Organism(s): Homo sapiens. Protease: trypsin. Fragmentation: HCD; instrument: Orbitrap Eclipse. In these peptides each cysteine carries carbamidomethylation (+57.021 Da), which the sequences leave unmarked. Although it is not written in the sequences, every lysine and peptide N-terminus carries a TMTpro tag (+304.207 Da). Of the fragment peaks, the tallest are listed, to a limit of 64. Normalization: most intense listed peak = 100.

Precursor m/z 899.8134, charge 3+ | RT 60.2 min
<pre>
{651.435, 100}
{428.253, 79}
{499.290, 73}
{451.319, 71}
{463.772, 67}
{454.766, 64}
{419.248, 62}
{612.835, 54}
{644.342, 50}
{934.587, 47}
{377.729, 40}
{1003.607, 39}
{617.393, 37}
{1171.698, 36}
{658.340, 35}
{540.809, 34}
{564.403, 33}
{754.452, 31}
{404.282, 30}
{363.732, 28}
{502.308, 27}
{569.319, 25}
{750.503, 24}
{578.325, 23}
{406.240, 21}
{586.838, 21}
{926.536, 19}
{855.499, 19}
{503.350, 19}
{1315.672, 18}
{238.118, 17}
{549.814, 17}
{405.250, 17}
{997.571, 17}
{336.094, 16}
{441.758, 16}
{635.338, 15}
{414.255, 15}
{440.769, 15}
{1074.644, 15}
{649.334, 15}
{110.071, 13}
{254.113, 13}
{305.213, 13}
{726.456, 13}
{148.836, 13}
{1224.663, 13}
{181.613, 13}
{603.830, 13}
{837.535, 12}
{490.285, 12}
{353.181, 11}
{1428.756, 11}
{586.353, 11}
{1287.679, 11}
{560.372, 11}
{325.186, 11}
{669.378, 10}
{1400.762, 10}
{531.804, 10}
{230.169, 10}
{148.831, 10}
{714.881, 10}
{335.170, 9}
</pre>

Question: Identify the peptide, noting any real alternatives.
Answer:
  VVGGHTAATGCLPAS[Phospho]PSVSLK (prob. 0.99)

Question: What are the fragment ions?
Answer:
110.07: H immonium
305.21: whole tag
336.09: PAS[Phospho] internal
377.73: b_5++
404.28: b_1
419.25: b_6-H2O++
428.25: b_6++
451.32: y_1
454.77: b_7-H2O++
463.77: b_7++
490.29: b_8-H2O++
499.29: b_8++
502.31: y_7-H3PO4++
503.35: b_2
540.81: b_9-H2O++
549.81: b_9++
560.37: b_3
564.40: y_2
569.32: b_10-H2O++
578.33: b_10++
586.35: y_9-H3PO4++
617.39: b_4
635.34: y_9++
649.33: b_11-H2O++
651.44: y_3
658.34: b_11++
714.88: b_12++
726.46: a_5
750.50: y_4
754.45: b_5
837.54: y_5
855.50: b_6
926.54: b_7
934.59: y_6
997.57: b_8
1003.61: y_7-H3PO4
1074.64: y_8-H3PO4
1171.70: y_9-H3PO4
1287.68: a_11
1315.67: b_11
1400.76: a_12
1428.76: b_12